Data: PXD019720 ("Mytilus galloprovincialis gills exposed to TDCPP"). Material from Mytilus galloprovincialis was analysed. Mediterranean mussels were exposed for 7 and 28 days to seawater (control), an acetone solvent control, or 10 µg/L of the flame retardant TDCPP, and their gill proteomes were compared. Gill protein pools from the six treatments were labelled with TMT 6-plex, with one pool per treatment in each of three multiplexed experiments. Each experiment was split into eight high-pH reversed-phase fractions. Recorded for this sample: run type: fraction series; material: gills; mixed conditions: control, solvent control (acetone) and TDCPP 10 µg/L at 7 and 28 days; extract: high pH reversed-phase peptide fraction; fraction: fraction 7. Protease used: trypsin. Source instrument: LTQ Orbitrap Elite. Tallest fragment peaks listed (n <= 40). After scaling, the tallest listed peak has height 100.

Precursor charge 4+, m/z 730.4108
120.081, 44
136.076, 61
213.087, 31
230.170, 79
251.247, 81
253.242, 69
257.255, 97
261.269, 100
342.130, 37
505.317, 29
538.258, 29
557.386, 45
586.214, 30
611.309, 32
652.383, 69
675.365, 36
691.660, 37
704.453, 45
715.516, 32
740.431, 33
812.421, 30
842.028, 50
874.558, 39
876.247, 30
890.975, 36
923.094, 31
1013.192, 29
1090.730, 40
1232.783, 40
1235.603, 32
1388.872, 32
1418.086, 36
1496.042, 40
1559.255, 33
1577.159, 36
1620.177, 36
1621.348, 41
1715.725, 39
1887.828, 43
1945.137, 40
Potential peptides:
- [TMT6plex]-LLTFLGYDGEMK[TMT6plex]PETIFEK[TMT6plex], probability 90%
Modified residues: a TMT 6/10/11-plex tag on the N-terminus, a TMT 6/10/11-plex tag on K12 and a TMT 6/10/11-plex tag on K19
Elemental formula: C128[13C]12H219N24[15N]3O37S
Monoisotopic mass: 2917.6120 Da
Error: +0.7 ppm
Cleavages seen: 5 of 18
Protein match: Calmodulin (MGAL_10B047774, A0A8B6HRY0)
Neutral mass: 2917.614 Da
Residues whose order the peaks leave open: L1-T3, L5-G6, Y7-I16, E18-K19
Fragment annotation: tag ion = 230.170, y3 = 652.383, imm Y = 136.076, b3 = 557.386, b4 = 704.453, imm F = 120.081, b6 = 874.558, y2 = 505.317